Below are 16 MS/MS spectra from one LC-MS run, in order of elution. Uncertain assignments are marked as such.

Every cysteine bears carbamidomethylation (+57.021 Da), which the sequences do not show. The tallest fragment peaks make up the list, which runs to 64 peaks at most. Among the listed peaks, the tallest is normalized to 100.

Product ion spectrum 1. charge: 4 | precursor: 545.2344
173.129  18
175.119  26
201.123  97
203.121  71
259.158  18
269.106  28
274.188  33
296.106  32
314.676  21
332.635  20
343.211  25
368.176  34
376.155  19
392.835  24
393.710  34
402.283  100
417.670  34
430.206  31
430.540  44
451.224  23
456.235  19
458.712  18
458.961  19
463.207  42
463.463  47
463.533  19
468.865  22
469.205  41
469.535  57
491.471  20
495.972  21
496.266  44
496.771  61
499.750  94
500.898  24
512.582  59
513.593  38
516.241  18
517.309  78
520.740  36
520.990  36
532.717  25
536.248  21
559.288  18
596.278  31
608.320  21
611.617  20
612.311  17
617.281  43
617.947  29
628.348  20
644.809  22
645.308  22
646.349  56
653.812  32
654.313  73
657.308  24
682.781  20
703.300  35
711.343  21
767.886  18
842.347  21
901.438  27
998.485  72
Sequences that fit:
1. VMHTQCHSTPDS(+79.97)AEDVRK: fairly high
Modifications: phosphorylation on S12; Order not shown by the fragments: V1-H3, T4-A13, V16-K18
Peaks accounted for:
203.121,a2
259.158,y4²⁺
314.676,y5-H2O²⁺
368.176,b3
393.710,y7-H3PO4²⁺
402.283,y3
451.224,y8-H3PO4²⁺
499.750,y9-H3PO4²⁺
517.309,y4
520.740,precursor-H3PO4⁴⁺
520.990,precursor-H3PO4⁴⁺ 13C
628.348,y5-H2O
646.349,y5
901.438,y8-H3PO4
998.485,y9-H3PO4

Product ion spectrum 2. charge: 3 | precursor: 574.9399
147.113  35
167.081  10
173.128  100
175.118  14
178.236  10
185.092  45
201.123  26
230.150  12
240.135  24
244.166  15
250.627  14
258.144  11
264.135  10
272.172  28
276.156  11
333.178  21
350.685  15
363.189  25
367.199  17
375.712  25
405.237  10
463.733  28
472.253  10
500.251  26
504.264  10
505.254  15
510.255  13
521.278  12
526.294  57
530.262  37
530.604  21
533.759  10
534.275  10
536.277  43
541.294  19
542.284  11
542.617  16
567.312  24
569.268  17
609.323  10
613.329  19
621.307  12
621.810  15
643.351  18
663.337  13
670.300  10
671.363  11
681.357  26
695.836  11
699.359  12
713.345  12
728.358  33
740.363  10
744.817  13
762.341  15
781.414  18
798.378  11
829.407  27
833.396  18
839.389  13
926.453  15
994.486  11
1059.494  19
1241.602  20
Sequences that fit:
1. ETTKVGT(+79.97)PTDIHSEK: high
Modifications: phosphorylation on T7; Order not shown by the fragments: E1-T7
Peaks accounted for:
147.113,y1
250.627,y4²⁺
258.144,y2-H2O
276.156,y2
363.189,y3
463.733,y8²⁺
500.251,y4
505.254,y9-H3PO4²⁺
533.759,y10-H3PO4²⁺
541.294,b5-H2O
542.284,precursor-H3PO4³⁺
542.617,precursor-H3PO4³⁺ 13C
569.268,precursor-NH3³⁺
613.329,y5
699.359,b7-H3PO4
728.358,y6
829.407,y7
926.453,y8

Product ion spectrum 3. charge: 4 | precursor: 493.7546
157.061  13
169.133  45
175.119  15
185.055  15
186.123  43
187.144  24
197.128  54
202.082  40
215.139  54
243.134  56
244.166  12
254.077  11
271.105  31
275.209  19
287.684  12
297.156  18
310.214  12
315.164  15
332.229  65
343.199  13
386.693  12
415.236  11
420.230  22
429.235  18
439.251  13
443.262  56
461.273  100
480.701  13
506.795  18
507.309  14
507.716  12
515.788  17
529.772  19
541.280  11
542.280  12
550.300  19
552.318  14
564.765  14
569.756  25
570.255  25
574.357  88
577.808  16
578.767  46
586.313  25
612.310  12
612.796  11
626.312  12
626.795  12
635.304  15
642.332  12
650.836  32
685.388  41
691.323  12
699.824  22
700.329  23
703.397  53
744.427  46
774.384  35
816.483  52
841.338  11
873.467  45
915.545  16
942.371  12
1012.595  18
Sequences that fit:
1. SNS(+79.97)PQKHTPVLELEGKK: fairly high
2. SNSPQKHT(+79.97)PVLELEGKK: very low
Localization is not certain.
Modifications: phosphorylation on S3; Order not shown by the fragments: S1-N2, S3-T8
Peaks accounted for for the first candidate:
169.133,int. PV-CO
185.055,b2-NH3
186.123,int. GK
197.128,int. PV
202.082,b2
215.139,int. LE-CO
243.134,int. LE
271.105,b3-H3PO4
275.209,y2
287.684,y5²⁺
297.156,int. EGK-H2O
310.214,int. PVL
315.164,int. EGK
332.229,y3
343.199,y6-H2O²⁺
443.262,y4-H2O
461.273,y4
480.701,b8²⁺
529.772,b10-H3PO4²⁺
569.756,b10-H2O²⁺
570.255,b10-NH3²⁺
574.357,y5
578.767,b10²⁺
586.313,b11-H3PO4²⁺
626.795,b11-NH3²⁺
635.304,b11²⁺
650.836,b12-H3PO4²⁺
685.388,y6-H2O
699.824,b12²⁺
700.329,b12²⁺ 13C
703.397,y6
816.483,y7
841.338,b7-H2O
915.545,y8
1012.595,y9

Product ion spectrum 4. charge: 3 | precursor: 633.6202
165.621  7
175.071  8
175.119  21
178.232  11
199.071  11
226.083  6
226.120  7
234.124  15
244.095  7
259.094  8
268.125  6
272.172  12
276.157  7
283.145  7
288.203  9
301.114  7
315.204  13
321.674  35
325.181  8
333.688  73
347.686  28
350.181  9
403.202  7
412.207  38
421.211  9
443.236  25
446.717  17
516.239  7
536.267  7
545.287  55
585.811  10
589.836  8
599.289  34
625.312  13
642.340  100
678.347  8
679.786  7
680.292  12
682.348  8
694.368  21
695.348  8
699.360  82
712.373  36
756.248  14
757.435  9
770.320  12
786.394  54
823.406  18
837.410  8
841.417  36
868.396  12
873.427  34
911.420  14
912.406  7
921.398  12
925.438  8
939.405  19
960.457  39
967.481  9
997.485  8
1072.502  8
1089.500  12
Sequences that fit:
1. RASQS(+79.97)SLESSSGPPCIR: low
2. RASQSS(+79.97)LESSSGPPCIR: low
Localization is not certain.
Peaks accounted for for the first candidate:
175.071,int. SS
175.119,y1
288.203,y2
321.674,y5²⁺
350.181,y6²⁺
421.211,b8-H3PO4²⁺
443.236,b4
545.287,y4
599.289,b6-H3PO4
625.312,y5-NH3
642.340,y5
699.360,y6
712.373,b7-H3PO4
786.394,y7
841.417,b8-H3PO4
873.427,y8
960.457,y9
1089.500,y10

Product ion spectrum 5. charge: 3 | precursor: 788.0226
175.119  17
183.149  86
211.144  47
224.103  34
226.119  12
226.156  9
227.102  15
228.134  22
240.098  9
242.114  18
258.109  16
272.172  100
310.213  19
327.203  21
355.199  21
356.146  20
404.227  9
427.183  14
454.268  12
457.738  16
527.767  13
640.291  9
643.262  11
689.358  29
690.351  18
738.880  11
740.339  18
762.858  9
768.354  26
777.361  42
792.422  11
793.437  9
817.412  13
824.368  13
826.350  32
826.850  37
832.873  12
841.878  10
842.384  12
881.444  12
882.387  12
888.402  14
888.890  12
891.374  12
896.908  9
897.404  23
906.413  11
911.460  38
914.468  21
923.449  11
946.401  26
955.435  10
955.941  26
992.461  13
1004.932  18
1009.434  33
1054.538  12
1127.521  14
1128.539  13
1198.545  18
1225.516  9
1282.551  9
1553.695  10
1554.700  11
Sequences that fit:
1. GSPIVQEPEEASEPKEESS(+79.97)PR: medium
2. GSPIVQEPEEASEPKEES(+79.97)SPR: very low
Localization is not certain.
Peaks accounted for for the first candidate:
175.119,y1
224.103,b3-H2O
242.114,b3
272.172,y2
310.213,int. PIV
327.203,a4
355.199,b4
356.146,int. EPE
427.183,int. PEEA
454.268,b5
643.262,int. PEEASE
777.361,y14-H3PO4²⁺
826.350,y14²⁺
826.850,y14²⁺ 13C
841.878,y15-H3PO4²⁺
842.384,y15-H3PO4²⁺ 13C
911.460,y8-H3PO4
955.435,y17-H3PO4²⁺
1009.434,y8
1225.516,y10
1553.695,y14-H3PO4
1554.700,y14-H3PO4 13C

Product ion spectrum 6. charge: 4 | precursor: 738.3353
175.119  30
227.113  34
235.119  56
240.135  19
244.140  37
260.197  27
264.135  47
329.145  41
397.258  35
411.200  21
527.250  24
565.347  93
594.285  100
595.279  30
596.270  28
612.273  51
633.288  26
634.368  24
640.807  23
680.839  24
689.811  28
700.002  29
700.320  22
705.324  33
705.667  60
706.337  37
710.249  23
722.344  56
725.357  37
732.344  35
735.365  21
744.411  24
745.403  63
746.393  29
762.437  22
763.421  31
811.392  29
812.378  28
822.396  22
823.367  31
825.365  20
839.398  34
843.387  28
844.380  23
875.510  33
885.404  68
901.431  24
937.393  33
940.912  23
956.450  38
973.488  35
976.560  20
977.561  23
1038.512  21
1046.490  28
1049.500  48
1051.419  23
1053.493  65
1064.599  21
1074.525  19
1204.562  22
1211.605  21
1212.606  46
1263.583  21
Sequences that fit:
1. HPGDAPVLNHPS(+79.97)PPGSQEPAYQGSTSSR: medium
2. HPGDAPVLNHPSPPGS(+79.97)QEPAYQGSTSSR: very low
Localization is not certain.
Peaks accounted for for the first candidate:
175.119,y1
235.119,b2
244.140,y2-H2O
527.250,y10²⁺
594.285,y6
596.270,int. PPGSQE
633.288,b18³⁺
700.320,b13²⁺
705.324,y7-NH3
722.344,y7
885.404,y8
940.912,b18-NH3²⁺
956.450,y9
1038.512,b10
1053.493,y10
1263.583,y24-H2O²⁺

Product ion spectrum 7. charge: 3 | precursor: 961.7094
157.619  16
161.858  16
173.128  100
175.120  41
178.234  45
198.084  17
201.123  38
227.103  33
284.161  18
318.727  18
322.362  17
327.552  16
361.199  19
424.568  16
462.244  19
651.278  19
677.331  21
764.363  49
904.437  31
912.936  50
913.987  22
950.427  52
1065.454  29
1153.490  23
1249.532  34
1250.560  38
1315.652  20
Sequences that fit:
1. SLEPES(+79.97)QQSSAENS(+79.97)PSDGESSQTWR: very low
2. SLEPESQQS(+79.97)SAENS(+79.97)PSDGESSQTWR: very low
3. SLEPESQQSS(+79.97)AENS(+79.97)PSDGESSQTWR: very low
Localization is not certain.
Peaks accounted for for the first candidate:
173.128,a2
175.120,y1
201.123,b2
227.103,int. EP
361.199,y2
462.244,y3
677.331,y5
764.363,y6
950.427,y8
1065.454,y9
1249.532,y11

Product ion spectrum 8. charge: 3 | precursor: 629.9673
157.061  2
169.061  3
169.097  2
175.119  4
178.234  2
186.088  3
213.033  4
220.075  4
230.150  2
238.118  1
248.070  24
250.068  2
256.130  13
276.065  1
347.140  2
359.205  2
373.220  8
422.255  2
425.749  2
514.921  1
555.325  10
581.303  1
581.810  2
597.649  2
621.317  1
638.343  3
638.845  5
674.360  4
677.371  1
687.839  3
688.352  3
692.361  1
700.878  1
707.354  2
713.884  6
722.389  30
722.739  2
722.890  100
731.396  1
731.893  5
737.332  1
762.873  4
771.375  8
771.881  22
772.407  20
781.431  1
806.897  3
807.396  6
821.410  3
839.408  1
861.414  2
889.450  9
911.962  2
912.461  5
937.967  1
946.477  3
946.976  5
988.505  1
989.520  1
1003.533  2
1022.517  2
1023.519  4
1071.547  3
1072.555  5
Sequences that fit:
1. SCVPAPRPSAPDLS(+79.97)PTR: high
Modifications: phosphorylation on S14; Order not shown by the fragments: S1-C2, P4-A10, P11-S14, P15-T16
Peaks accounted for:
175.119,y1
220.075,a2
238.118,int. PSA-H2O
248.070,b2
256.130,int. PSA
347.140,b3
373.220,y3
422.255,int. PAPR
555.325,y5-H3PO4
638.343,y12-H3PO4²⁺
722.389,y14-H3PO4²⁺
762.873,y14-NH3²⁺
771.375,y14²⁺
1022.517,y10-H3PO4
1023.519,b10

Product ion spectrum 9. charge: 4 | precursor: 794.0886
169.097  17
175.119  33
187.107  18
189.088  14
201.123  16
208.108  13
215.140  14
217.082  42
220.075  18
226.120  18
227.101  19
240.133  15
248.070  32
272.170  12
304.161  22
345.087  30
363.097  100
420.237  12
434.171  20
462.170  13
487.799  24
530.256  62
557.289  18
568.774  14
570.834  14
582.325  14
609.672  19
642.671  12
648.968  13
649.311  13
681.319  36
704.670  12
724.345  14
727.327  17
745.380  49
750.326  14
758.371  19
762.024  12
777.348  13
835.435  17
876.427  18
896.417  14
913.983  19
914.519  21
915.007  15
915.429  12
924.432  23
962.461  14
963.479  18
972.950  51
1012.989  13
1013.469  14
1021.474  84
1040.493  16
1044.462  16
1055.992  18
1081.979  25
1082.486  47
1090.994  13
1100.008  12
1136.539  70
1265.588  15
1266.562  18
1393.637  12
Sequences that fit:
1. CSDVSELSSS(+79.97)PPGPYHQEPYMSKPEER: low
2. CSDVSELS(+79.97)SSPPGPYHQEPYMSKPEER: very low
3. CSDVS(+79.97)ELSSSPPGPYHQEPYMSKPEER: very low
4. CSDVSELSS(+79.97)SPPGPYHQEPYMSKPEER: very low
Localization is not certain.
Peaks accounted for for the first candidate:
169.097,int. VS-H2O
175.119,y1
187.107,int. VS
189.088,int. SE-CO
201.123,int. LS
217.082,int. SE
220.075,a2
227.101,int. EP
248.070,b2
304.161,y2
345.087,b3-H2O
363.097,b3
434.171,a4
462.170,b4
530.256,y4
568.774,y9²⁺
648.968,y16³⁺
649.311,int. PPGPYH
681.319,y17³⁺
745.380,y6
876.427,y7
924.432,y15²⁺
972.950,y16²⁺
1021.474,y17²⁺
1055.992,y18-H3PO4²⁺
1136.539,y9
1265.588,y10
1393.637,y11

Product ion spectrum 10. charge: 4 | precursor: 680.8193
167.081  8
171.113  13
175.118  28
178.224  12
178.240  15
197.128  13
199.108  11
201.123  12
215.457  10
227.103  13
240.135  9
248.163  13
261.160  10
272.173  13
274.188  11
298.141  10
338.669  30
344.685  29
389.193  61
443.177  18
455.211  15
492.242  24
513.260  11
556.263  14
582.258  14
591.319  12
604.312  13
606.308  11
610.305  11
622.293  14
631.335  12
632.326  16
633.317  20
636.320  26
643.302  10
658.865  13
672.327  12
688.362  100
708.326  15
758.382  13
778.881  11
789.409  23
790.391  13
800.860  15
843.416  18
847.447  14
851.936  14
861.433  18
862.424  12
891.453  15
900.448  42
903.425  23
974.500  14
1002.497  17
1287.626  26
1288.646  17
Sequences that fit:
1. TPEDIST(+79.97)PPEGTKPCLQTPVTSER: medium
2. TPEDISTPPEGT(+79.97)KPCLQTPVTSER: very low
3. TPEDIS(+79.97)TPPEGTKPCLQTPVTSER: very low
Localization is not certain.
Peaks accounted for for the first candidate:
171.113,a2
175.118,y1
197.128,int. PV
199.108,b2
201.123,int. IS
227.103,int. PE
344.685,y6²⁺
443.177,b4
455.211,int. PEDI
492.242,y4
556.263,b5
591.319,y5
643.302,b6
688.362,y6
778.881,y14-NH3²⁺
789.409,y7
843.416,y15-NH3²⁺
851.936,y15²⁺
891.453,y16-H2O²⁺
900.448,y16²⁺
1287.626,y11

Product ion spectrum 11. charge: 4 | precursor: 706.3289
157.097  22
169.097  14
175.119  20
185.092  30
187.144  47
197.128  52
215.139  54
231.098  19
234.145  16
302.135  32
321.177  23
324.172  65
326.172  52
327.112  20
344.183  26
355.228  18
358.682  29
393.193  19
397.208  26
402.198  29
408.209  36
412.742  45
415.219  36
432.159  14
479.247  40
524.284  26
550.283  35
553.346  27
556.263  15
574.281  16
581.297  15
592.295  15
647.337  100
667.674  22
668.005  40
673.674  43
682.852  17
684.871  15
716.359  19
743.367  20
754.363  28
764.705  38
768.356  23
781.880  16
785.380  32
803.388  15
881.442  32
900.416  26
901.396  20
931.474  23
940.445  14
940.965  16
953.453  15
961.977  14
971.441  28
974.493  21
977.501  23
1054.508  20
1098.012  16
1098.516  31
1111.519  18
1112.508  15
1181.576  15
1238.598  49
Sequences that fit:
1. LTEAPSCSVSISHVGPIADSS(+79.97)PAASSSK: fairly high
Modifications: phosphorylation on S21; Order not shown by the fragments: L1-T2, P5-S6, C7-S21, S27-K28
Peaks accounted for:
157.097,int. VG
169.097,int. AP
185.092,int. PS
187.144,a2
197.128,b2-H2O
215.139,b2
231.098,int. TE
234.145,y2
302.135,int. TEA
321.177,y3
324.172,y7²⁺
326.172,b3-H2O
344.183,b3
358.682,y8-H3PO4²⁺
397.208,b4-H2O
402.198,y9-H3PO4²⁺
408.209,y4
415.219,b4
432.159,int. PSCS
479.247,y5
550.283,y6
581.297,b6-H2O
647.337,y7
716.359,y8-H3PO4
754.363,b15-H2O²⁺
803.388,y9-H3PO4
1112.508,y22²⁺

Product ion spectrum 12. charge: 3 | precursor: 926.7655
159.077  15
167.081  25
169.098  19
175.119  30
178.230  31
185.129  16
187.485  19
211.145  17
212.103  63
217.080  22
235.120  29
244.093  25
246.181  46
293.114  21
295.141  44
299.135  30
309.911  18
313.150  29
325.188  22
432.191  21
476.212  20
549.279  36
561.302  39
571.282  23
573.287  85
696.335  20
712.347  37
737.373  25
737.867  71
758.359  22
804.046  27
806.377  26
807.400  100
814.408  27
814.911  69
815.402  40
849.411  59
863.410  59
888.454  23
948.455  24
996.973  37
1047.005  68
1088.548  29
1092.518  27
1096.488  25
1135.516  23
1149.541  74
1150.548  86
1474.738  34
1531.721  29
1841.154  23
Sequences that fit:
1. LPNTYPNSPS(+79.97)PGPGGLGGSVHYATMAR: low
2. LPNTYPNS(+79.97)PSPGPGGLGGSVHYATMAR: very low
3. LPNT(+79.97)YPNSPSPGPGGLGGSVHYATMAR: very low
Localization is not certain.
Peaks accounted for for the first candidate:
175.119,y1
211.145,b2
212.103,int. GPG
295.141,int. PNT-H2O
299.135,int. PNS
313.150,int. PNT
325.188,b3
476.212,int. PNTY
549.279,y5
571.282,b5-H2O
712.347,y6
737.373,y15²⁺
814.408,y17²⁺
849.411,y7
948.455,y8
1092.518,y10
1149.541,y11
1150.548,b11-H3PO4

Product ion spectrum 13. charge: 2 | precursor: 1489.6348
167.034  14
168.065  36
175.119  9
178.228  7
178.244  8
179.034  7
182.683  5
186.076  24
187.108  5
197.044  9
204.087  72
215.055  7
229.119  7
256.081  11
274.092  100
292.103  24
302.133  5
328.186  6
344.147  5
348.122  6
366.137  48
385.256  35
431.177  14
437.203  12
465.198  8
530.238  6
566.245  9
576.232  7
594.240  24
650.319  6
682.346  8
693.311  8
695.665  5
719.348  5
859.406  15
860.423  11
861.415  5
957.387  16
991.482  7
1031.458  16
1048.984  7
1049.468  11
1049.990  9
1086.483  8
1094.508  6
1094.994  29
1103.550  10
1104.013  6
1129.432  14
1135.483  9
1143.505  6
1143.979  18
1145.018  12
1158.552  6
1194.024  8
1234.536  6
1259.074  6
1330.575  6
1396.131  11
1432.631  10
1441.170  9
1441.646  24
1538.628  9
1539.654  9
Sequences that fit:
1. YSDVEVPASVTGHSFASDGDSGTCS(+79.97)PLR: medium
2. YSDVEVPASVTGHSFASDGDS(+79.97)GTCSPLR: very low
3. YSDVEVPASVTGHSFASDGDSGT(+79.97)CSPLR: very low
Localization is not certain.
Peaks accounted for for the first candidate:
175.119,y1
302.133,int. SDV
328.186,int. VEV
344.147,int. DVE
348.122,b3-H2O
385.256,y3
431.177,int. SDVE
437.203,a4
465.198,b4
566.245,a5
576.232,b5-H2O
594.240,b5
693.311,b6
859.406,y8-H3PO4
957.387,y8
1031.458,y10-H3PO4
1129.432,y10

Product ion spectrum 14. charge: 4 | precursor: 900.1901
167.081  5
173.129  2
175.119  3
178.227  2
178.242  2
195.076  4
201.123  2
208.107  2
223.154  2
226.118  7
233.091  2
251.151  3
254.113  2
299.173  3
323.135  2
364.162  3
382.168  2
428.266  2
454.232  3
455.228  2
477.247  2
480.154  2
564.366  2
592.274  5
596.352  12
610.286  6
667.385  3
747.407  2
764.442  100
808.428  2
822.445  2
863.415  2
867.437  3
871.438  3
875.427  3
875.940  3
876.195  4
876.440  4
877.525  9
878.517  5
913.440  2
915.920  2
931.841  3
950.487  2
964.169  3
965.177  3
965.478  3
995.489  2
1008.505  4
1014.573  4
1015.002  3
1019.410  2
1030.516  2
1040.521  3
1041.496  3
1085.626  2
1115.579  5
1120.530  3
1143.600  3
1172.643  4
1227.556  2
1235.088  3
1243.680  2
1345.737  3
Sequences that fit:
1. SS(+79.97)PQLDPLRKS(+79.97)PTMEQAVQTASAHLPAPAPVGR: low
2. S(+79.97)SPQLDPLRKS(+79.97)PTMEQAVQTASAHLPAPAPVGR: very low
3. SS(+79.97)PQLDPLRKSPT(+79.97)MEQAVQTASAHLPAPAPVGR: very low
4. SS(+79.97)PQLDPLRKSPTMEQAVQT(+79.97)ASAHLPAPAPVGR: very low
Localization is not certain.
Peaks accounted for for the first candidate:
175.119,y1
223.154,int. HL-CO
226.118,int. PQ
251.151,int. HL
254.113,b3-H3PO4
299.173,int. QAV
382.168,b4-H3PO4
428.266,y4
454.232,int. PQLD
480.154,b4
596.352,y6
610.286,b6-H3PO4
667.385,y7
747.407,y8-NH3
764.442,y8
877.525,y9
950.487,y19²⁺
964.169,y27³⁺
1014.573,y10
1085.626,y11
1172.643,y12
1243.680,y13

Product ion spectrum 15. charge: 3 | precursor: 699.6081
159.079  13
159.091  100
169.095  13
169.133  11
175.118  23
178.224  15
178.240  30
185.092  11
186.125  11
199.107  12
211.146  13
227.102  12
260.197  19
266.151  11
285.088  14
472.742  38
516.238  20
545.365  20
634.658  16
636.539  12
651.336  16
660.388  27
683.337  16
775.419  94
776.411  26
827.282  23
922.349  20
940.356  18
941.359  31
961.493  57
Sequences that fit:
1. GTGQS(+79.97)DDS(+79.97)DIWDDTALIK: medium
2. GT(+79.97)GQS(+79.97)DDSDIWDDTALIK: very low
3. GT(+79.97)GQSDDS(+79.97)DIWDDTALIK: very low
Localization is not certain.
Peaks accounted for for the first candidate:
159.079,b2
159.091,Imm-W
260.197,y2
472.742,y8-NH3²⁺
545.365,y5
660.388,y6
775.419,y7
941.359,y15²⁺
961.493,y8

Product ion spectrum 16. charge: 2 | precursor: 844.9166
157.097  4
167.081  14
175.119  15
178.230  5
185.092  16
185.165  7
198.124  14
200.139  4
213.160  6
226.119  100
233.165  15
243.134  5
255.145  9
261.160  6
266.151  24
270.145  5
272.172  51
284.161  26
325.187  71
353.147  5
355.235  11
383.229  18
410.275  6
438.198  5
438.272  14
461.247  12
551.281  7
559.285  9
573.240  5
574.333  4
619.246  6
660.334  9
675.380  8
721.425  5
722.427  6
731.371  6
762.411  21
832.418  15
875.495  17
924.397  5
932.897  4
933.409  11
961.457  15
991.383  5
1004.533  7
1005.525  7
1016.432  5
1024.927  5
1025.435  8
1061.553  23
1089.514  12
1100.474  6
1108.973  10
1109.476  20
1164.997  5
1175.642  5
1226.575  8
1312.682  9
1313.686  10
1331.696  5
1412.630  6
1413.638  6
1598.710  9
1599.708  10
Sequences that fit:
1. LFSS(+79.97)LGELSTISAQR: low
2. LFS(+79.97)SLGELSTISAQR: low
Localization is not certain.
Peaks accounted for for the first candidate:
175.119,y1
233.165,a2
261.160,b2
461.247,y4
574.333,y5
675.380,y6
762.411,y7
875.495,y8
1004.533,y9
1061.553,y10

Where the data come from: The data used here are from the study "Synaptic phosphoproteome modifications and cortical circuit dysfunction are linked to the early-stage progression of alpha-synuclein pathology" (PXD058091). The biological material was derived from Mus musculus. Sample details: strain: C57; material: sensorimotor cortex homogenate; treatment: monomeric alpha-synuclein (control); time: 3 months post-injection; extract: phosphopeptide enrichment (PolyMAC). Digestion of the proteins employed trypsin. MS2 spectra: HCD, acquired on Orbitrap Fusion Lumos.